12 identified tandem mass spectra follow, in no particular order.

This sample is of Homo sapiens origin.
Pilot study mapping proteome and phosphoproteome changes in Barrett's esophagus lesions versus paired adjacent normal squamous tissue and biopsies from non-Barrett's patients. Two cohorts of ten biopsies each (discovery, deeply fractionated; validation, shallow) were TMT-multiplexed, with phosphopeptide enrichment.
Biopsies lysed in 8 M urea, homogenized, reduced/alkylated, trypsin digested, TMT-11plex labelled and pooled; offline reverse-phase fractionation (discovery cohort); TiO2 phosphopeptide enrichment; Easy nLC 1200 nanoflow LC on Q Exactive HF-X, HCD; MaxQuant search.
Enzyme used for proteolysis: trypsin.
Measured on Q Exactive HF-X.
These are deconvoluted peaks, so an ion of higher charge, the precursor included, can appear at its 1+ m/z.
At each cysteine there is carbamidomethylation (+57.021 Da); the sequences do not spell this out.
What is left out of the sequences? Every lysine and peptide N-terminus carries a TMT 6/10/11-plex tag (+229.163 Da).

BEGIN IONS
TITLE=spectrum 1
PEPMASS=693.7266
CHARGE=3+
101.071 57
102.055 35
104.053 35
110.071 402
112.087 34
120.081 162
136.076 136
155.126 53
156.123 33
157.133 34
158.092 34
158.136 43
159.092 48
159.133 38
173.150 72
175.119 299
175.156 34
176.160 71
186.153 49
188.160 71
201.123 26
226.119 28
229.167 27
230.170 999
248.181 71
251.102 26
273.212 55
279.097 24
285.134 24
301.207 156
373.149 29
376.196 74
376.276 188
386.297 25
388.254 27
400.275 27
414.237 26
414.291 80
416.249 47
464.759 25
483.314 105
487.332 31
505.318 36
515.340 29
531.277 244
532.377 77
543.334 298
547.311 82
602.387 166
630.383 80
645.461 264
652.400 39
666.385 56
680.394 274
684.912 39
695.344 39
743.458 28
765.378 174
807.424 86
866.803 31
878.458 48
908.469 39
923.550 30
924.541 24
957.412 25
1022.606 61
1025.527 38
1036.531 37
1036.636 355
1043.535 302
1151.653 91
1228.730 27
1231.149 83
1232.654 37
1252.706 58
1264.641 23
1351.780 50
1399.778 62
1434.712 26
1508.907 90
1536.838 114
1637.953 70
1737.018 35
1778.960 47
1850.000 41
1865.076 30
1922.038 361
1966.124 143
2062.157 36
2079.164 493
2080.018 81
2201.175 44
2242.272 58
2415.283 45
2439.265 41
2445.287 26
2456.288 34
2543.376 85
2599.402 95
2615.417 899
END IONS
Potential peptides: {"ALEHFTDLYDIKR": "99%"}
Mods: only the fixed ones | Chemical formula: C90[13C]8H153N21[15N]2O26 | Matched intensity: 50% | Backbone bonds with an ion: 11 of 12 | Order not shown by the fragments: Y9-D10
Annotation: 175.119 y1+, 532.377 y2+, 645.461 y3+, 923.550 y5+, 1036.636 y6+, 1151.653 y7+, 1252.706 y8+, 1399.778 y9+, 1536.838 y10+, 1778.960 y12+, 301.207 b1+, 414.291 b2+, 543.334 b3+, 680.394 b4+, 414.237 b5++, 464.759 b6++, 1043.535 b7+, 1434.712 b10+, 158.092 y1-NH3+, 743.458 y4-NH3+, 1025.527 b7-H2O+, 273.212 a1+, 386.297 a2+, 515.340 a3+, 652.400 a4+, 2079.164 prec+, 102.055 Imm-E, 110.071 Imm-H, 112.087 Imm-R-NH3, 120.081 Imm-F, 136.076 Imm-Y, 230.170 tag ion

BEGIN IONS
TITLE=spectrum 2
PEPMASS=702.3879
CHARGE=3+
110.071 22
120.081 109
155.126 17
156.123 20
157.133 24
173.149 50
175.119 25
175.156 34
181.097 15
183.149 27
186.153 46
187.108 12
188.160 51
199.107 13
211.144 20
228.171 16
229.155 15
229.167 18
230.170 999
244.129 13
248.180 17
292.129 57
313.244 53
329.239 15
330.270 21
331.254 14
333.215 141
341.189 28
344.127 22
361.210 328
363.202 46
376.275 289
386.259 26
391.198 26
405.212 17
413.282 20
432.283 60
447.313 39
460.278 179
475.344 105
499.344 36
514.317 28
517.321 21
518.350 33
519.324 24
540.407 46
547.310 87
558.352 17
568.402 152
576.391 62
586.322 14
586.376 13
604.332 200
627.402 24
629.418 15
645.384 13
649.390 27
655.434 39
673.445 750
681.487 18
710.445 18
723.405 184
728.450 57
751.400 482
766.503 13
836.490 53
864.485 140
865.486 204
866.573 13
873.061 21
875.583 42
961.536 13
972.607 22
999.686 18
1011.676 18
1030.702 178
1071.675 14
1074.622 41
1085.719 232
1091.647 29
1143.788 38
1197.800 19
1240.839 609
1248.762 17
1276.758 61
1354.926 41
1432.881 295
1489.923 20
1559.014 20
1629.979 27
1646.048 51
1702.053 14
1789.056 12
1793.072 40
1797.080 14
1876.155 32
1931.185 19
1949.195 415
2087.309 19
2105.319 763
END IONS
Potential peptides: {"NLGLTPMDQGSLMAAK": "90%"}
Mods: only the fixed ones | Chemical formula: C85[13C]8H159N21[15N]2O27S2 | Matched intensity: 17% | Backbone bonds with an ion: 7 of 15 | Order not shown by the fragments: N1-G3, P6-L12
Annotation: 376.275 y1+, 447.313 y2+, 518.350 y3+, 649.390 y4+, 514.317 b3+, 627.402 b4+, 728.450 b5+, 710.445 b5-H2O+, 230.170 tag ion

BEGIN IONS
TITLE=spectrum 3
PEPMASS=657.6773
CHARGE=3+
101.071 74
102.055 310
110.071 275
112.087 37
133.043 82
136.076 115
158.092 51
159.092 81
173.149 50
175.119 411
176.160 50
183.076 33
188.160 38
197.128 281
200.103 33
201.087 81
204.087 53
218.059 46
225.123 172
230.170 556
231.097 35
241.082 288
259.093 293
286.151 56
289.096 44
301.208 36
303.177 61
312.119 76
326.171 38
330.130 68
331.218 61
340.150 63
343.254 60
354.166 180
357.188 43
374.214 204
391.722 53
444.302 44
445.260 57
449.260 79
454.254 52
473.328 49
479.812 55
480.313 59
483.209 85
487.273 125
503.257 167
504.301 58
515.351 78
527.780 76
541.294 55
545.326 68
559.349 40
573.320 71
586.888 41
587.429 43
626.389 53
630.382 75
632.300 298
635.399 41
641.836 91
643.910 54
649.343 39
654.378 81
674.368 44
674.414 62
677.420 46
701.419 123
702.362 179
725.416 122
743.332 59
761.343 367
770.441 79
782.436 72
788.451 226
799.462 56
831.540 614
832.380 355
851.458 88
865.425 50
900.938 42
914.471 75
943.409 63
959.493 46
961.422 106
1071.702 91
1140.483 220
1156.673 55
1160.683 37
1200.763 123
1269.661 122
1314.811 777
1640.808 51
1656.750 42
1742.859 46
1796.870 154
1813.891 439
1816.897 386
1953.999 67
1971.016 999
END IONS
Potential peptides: {"TNQEYCDWIKR": "99%"}
Mods: only the fixed ones | Chemical formula: C81[13C]8H137N21[15N]2O25S | Matched intensity: 33% | Backbone bonds with an ion: 7 of 10 | Order not shown by the fragments: C6-D7, W8-K10
Annotation: 175.119 y1+, 831.540 y4+, 1269.661 y7+, 1640.808 y10+, 331.218 b1+, 445.260 b2+, 573.320 b3+, 702.362 b4+, 865.425 b5+, 1140.483 b7+, 158.092 y1-NH3+, 515.351 y2-NH3+, 545.326 a3+, 674.368 a4+, 1971.016 prec+, 101.071 Imm-Q, 102.055 Imm-E, 112.087 Imm-R-NH3, 133.043 Imm-C(cam), 136.076 Imm-Y, 159.092 Imm-W, 230.170 tag ion

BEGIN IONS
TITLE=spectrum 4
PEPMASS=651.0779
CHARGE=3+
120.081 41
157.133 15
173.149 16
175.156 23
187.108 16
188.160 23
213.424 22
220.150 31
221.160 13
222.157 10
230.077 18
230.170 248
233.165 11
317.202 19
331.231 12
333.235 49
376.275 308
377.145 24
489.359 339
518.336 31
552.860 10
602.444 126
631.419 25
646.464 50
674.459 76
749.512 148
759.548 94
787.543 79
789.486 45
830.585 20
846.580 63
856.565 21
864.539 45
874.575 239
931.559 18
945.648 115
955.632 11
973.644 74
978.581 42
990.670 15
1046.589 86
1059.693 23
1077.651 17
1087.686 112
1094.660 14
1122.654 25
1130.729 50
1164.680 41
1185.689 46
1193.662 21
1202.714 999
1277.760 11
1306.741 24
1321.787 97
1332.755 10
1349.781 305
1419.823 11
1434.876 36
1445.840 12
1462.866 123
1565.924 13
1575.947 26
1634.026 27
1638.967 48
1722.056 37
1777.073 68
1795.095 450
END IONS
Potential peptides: {"SKISVNDFIIK": "99%"}
Mods: only the fixed ones | Chemical formula: C82[13C]12H158N17[15N]3O23 | Matched intensity: 76% | Backbone bonds with an ion: 10 of 10 | Order not shown by the fragments: none
Annotation: 376.275 y1+, 489.359 y2+, 602.444 y3+, 749.512 y4+, 864.539 y5+, 978.581 y6+, 1077.651 y7+, 1164.680 y8+, 1277.760 y9+, 317.202 b1+, 674.459 b2+, 787.543 b3+, 874.575 b4+, 973.644 b5+, 1087.686 b6+, 1202.714 b7+, 1349.781 b8+, 1462.866 b9+, 1575.947 b10+, 856.565 b4-H2O+, 955.632 b5-H2O+, 1185.689 b7-NH3+, 1332.755 b8-NH3+, 1445.840 b9-NH3+, 646.464 a2+, 759.548 a3+, 846.580 a4+, 945.648 a5+, 1059.693 a6+, 1321.787 a8+, 1434.876 a9+, 187.108 internal SV, 230.077 internal ND, 377.145 internal NDF, 120.081 Imm-F, 230.170 tag ion

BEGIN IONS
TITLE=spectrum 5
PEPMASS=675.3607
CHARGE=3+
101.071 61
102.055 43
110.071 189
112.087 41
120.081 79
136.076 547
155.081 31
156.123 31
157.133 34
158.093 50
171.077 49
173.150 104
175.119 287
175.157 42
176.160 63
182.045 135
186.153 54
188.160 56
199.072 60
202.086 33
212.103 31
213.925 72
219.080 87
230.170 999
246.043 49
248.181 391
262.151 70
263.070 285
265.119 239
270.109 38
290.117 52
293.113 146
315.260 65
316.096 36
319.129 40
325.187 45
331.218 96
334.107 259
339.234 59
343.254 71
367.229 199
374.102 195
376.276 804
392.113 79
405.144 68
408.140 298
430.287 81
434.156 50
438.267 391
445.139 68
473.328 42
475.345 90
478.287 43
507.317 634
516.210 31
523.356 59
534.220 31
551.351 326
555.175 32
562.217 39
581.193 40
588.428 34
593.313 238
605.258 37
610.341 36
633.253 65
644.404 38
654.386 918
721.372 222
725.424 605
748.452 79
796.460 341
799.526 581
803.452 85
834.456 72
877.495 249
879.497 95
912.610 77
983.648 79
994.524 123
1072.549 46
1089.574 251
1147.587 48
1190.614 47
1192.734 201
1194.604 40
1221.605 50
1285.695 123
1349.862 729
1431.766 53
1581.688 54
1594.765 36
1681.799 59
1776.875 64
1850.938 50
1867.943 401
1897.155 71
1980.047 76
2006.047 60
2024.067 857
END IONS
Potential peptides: {"TFDQLTPDESKER": "90%"}
Mods: only the fixed ones | Chemical formula: C82[13C]8H144N20[15N]2O30 | Matched intensity: 25% | Backbone bonds with an ion: 9 of 12 | Order not shown by the fragments: P7-D8, S10-E12
Annotation: 175.119 y1+, 748.452 y4+, 877.495 y5+, 1089.574 y7+, 1190.614 y8+, 1431.766 y10+, 331.218 b1+, 478.287 b2+, 593.313 b3+, 721.372 b4+, 834.456 b5+, 1147.587 b8+, 158.093 y1-NH3+, 1072.549 y7-NH3+, 1285.695 y9-H2O+, 2024.067 prec+, 101.071 Imm-Q, 102.055 Imm-E, 112.087 Imm-R-NH3, 120.081 Imm-F, 230.170 tag ion

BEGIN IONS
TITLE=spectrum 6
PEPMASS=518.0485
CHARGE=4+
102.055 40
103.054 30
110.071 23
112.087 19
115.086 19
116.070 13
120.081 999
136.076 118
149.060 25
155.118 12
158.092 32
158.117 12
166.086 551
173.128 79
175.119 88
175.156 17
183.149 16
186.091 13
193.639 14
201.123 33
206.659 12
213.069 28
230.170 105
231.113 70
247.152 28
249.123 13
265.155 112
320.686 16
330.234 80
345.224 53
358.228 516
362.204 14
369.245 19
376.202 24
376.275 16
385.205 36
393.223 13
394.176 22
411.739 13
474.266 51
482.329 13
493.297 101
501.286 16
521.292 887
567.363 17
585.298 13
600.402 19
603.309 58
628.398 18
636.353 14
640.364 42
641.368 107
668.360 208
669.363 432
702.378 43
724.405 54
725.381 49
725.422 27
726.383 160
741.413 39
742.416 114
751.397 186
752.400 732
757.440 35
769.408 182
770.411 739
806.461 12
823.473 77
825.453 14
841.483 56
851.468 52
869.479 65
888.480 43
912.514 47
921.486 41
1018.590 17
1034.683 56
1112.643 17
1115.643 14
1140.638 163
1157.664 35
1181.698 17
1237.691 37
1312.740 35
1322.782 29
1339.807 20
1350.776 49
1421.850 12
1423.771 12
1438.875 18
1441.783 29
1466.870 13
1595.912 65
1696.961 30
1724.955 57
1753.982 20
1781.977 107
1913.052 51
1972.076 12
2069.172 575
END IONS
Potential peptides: {"RLEEMLRPLVEEGLR": "90%"}
Mods: only the fixed ones | Chemical formula: C87[13C]4H158N25[15N]O26S | Matched intensity: 21% | Backbone bonds with an ion: 12 of 14 | Order not shown by the fragments: L2-E3, P8-L9
Annotation: 175.119 y1+, 345.224 y3+, 474.266 y4+, 603.309 y5+, 702.378 y6+, 912.514 y8+, 1181.698 y10+, 1312.740 y11+, 1441.783 y12+, 193.639 b1++, 628.398 b3+, 757.440 b4+, 888.480 b5+, 501.286 b6++, 1157.664 b7+, 1466.870 b10+, 1595.912 b11+, 1724.955 b12+, 1781.977 b13+, 158.092 y1-NH3+, 585.298 y5-H2O+, 1423.771 y12-H2O+, 482.329 b2-NH3+, 1140.638 b7-NH3+, 1237.691 b8-NH3+, 1350.776 b9-NH3+, 725.422 b10-NH3++, 600.402 a3+, 1438.875 a10+, 1696.961 a12+, 1753.982 a13+, 2069.172 prec+, 102.055 Imm-E, 112.087 Imm-R-NH3, 230.170 tag ion

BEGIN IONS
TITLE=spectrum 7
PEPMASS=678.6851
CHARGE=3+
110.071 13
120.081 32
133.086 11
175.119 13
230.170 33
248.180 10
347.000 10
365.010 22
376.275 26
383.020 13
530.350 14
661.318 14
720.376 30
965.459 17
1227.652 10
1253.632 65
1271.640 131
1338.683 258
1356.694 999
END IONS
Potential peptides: {"DFLDMNFQSLAM[+15.9949]K": "85%"}
Mods: oxidation on M12 | Chemical formula: C85[13C]8H146N18[15N]2O26S2 | Matched intensity: 9% | Backbone bonds with an ion: 3 of 12 | Order not shown by the fragments: D1-D4, M5-N6, F7-M12
Annotation: 376.275 y1+, 720.376 b4+, 965.459 b6+, 530.350 y3-CH4SO+, 120.081 Imm-F, 230.170 tag ion

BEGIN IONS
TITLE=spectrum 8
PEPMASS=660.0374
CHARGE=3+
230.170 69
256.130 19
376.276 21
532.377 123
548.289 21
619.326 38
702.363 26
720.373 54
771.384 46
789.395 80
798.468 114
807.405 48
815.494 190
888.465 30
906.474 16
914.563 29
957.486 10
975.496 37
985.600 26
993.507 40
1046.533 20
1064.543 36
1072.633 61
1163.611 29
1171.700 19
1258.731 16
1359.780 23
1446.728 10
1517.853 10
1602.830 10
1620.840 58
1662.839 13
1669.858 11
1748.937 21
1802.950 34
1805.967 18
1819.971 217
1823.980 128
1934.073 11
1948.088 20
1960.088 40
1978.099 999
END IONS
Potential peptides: {"GSSSATSVSAVPADRK": "99%"}
Mods: only the fixed ones | Chemical formula: C77[13C]8H146N22[15N]2O29 | Matched intensity: 77% | Backbone bonds with an ion: 11 of 15 | Order not shown by the fragments: G1-S3, P12-D14
Annotation: 376.276 y1+, 532.377 y2+, 815.494 y5+, 914.563 y6+, 985.600 y7+, 1072.633 y8+, 1171.700 y9+, 1258.731 y10+, 1359.780 y11+, 1517.853 y13+, 548.289 b4+, 619.326 b5+, 720.373 b6+, 807.405 b7+, 906.474 b8+, 993.507 b9+, 1064.543 b10+, 1163.611 b11+, 1446.728 b14+, 1602.830 b15+, 798.468 y5-NH3+, 702.363 b6-H2O+, 789.395 b7-H2O+, 888.465 b8-H2O+, 975.496 b9-H2O+, 1046.533 b10-H2O+, 1978.099 prec+, 230.170 tag ion

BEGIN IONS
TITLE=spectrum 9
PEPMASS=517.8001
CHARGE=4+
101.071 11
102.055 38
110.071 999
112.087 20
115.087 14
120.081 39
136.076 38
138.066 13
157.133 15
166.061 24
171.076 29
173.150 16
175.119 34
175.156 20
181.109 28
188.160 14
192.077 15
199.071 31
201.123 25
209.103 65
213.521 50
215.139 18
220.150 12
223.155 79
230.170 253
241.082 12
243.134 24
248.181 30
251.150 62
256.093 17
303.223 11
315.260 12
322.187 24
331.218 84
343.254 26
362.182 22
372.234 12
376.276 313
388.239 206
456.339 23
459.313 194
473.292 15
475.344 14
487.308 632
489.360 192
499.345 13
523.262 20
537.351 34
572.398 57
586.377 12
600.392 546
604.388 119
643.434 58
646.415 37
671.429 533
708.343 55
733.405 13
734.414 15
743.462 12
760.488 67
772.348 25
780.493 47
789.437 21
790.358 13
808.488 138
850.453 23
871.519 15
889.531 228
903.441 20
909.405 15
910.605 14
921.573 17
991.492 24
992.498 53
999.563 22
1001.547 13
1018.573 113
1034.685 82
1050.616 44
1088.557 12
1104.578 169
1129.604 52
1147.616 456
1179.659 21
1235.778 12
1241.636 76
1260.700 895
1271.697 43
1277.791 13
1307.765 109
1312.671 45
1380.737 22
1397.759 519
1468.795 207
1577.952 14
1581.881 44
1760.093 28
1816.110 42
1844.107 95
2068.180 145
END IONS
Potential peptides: {"TGVLAHLEEERDLK": "99%"}
Mods: only the fixed ones | Chemical formula: C85[13C]8H156N22[15N]2O28 | Matched intensity: 82% | Backbone bonds with an ion: 13 of 13 | Order not shown by the fragments: none
Annotation: 376.276 y1+, 489.360 y2+, 604.388 y3+, 760.488 y4+, 889.531 y5+, 1018.573 y6+, 1147.616 y7+, 1260.700 y8+, 1397.759 y9+, 1468.795 y10+, 1581.881 y11+, 331.218 b1+, 388.239 b2+, 487.308 b3+, 600.392 b4+, 671.429 b5+, 808.488 b6+, 921.573 b7+, 1050.616 b8+, 1179.659 b9+, 586.377 y3-H2O+, 743.462 y4-NH3+, 372.234 y4-NH3++, 871.519 y5-H2O+, 1001.547 y6-NH3+, 1129.604 y7-H2O+, 1380.737 y9-NH3+, 303.223 a1+, 459.313 a3+, 572.398 a4+, 643.434 a5+, 780.493 a6+, 2068.180 prec+, 181.109 internal AH-CO, 209.103 internal AH, 215.139 internal LE-CO, 223.155 internal HL-CO, 243.134 internal LE, 251.150 internal HL, 322.187 internal LAH, 102.055 Imm-E, 110.071 Imm-H, 112.087 Imm-R-NH3, 230.170 tag ion

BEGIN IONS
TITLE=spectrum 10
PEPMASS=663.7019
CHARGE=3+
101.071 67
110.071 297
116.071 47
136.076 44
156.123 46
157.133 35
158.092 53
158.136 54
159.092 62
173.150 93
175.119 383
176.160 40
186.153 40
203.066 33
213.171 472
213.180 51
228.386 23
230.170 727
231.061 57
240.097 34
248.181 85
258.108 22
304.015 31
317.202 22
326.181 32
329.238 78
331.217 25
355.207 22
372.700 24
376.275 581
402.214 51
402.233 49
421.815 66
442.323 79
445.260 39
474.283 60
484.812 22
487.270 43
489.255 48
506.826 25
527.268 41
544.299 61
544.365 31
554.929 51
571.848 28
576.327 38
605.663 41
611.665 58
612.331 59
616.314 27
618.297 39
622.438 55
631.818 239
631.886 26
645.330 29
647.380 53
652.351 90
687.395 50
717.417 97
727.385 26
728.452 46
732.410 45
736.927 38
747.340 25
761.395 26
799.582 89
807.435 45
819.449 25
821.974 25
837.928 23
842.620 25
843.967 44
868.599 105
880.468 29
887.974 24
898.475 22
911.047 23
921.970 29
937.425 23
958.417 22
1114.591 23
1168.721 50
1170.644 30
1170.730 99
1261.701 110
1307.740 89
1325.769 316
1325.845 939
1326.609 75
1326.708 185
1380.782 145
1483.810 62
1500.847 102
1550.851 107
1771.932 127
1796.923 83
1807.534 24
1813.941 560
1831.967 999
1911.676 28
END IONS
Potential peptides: {"EQEKLREEWQR": "90%"}
Mods: only the fixed ones | Chemical formula: C81[13C]8H143N23[15N]2O26 | Matched intensity: 18% | Backbone bonds with an ion: 8 of 10 | Order not shown by the fragments: K4-R6
Annotation: 175.119 y1+, 489.255 y3+, 618.297 y4+, 747.340 y5+, 687.395 y8++, 544.299 y10+++, 487.270 b2+, 616.314 b3+, 1500.847 b8+, 843.967 b9++, 158.092 y1-NH3+, 807.435 y10-NH3++, 1483.810 b8-NH3+, 331.217 a1+, 101.071 Imm-Q, 159.092 Imm-W, 230.170 tag ion

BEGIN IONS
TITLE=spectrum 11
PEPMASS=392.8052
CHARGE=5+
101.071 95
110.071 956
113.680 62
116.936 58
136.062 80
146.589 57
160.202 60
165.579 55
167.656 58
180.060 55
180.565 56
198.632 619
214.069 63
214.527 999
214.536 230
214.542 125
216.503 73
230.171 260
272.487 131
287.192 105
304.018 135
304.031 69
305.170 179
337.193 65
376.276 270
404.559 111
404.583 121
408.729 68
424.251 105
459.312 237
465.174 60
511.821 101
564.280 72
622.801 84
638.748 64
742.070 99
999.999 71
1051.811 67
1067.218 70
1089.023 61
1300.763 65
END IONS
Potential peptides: {"GHAGGPHSNQHQM[+15.9949]K": "90%"}
Mods: oxidation on M13 | Chemical formula: C76[13C]8H132N26[15N]2O24S | Matched intensity: 35% | Backbone bonds with an ion: 4 of 13 | Order not shown by the fragments: A3-G5, P6-M13
Annotation: 376.276 y1+, 287.192 b1+, 424.251 b2+, 305.170 b5++, 459.312 y2-CH4SO+, 101.071 Imm-Q, 110.071 Imm-H, 230.171 tag ion

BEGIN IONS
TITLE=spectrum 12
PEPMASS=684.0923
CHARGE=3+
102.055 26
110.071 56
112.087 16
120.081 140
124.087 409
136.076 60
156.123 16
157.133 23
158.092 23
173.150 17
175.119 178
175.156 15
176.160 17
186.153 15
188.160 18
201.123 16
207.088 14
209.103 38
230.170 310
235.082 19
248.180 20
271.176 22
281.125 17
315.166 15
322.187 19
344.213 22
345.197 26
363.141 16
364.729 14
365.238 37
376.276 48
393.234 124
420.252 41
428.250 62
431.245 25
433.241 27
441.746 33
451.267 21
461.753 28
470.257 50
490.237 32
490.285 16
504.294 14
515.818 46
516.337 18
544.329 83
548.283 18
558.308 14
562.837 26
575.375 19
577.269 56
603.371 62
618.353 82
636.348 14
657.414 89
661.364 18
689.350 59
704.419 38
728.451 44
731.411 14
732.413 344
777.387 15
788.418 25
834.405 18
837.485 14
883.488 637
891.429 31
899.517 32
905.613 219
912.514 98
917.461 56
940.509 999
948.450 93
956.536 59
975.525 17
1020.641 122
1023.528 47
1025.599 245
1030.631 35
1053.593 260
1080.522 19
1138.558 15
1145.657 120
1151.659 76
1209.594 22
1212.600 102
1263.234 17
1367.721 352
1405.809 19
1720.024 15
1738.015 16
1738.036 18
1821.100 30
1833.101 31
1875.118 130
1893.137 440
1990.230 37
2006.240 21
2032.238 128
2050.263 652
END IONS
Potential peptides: {"NTKLDDLFLKR": "90%"}
Mods: only the fixed ones | Chemical formula: C85[13C]12H163N20[15N]3O24 | Matched intensity: 22% | Backbone bonds with an ion: 5 of 10 | Order not shown by the fragments: T2-D5, L7-F8, L9-K10
Annotation: 175.119 y1+, 905.613 y5+, 1020.641 y6+, 344.213 b1+, 1030.631 b5+, 515.818 b5++, 1145.657 b6+, 1405.809 b8+, 158.092 y1-NH3+, 2050.263 prec+, 112.087 Imm-R-NH3, 120.081 Imm-F, 230.170 tag ion